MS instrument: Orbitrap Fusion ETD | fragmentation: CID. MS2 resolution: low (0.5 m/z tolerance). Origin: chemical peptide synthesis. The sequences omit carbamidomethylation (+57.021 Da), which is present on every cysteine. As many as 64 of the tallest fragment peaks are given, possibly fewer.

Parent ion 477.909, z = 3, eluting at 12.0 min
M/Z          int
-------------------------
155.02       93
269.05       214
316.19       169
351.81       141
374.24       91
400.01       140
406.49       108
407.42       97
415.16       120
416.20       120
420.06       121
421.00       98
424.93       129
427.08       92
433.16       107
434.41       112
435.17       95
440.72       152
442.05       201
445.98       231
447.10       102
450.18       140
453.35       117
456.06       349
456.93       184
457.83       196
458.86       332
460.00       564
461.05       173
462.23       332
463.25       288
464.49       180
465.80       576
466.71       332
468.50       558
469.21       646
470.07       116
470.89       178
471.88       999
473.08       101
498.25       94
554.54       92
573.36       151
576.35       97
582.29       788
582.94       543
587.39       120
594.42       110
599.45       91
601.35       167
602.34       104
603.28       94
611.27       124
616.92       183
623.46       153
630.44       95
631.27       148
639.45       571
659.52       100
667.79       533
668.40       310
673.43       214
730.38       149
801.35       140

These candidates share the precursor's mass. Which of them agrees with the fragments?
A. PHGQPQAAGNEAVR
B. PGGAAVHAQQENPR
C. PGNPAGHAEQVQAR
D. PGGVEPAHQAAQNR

C (PGNPAGHAEQVQAR). Matched b and y ions per candidate: 4 for A, 6 for B, 16 for C and 5 for D.

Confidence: 0.99
Peaks accounted for: 374.24 (y3) | 601.35 (y5) | 730.38 (y6) | 801.35 (y7) | 498.25 (y9++) | 582.29 (y11++) | 639.45 (y12++) | 667.79 (y13++) | 155.02 (b2) | 269.05 (b3) | 631.27 (b7) | 316.19 (b7++) | 351.81 (b8++)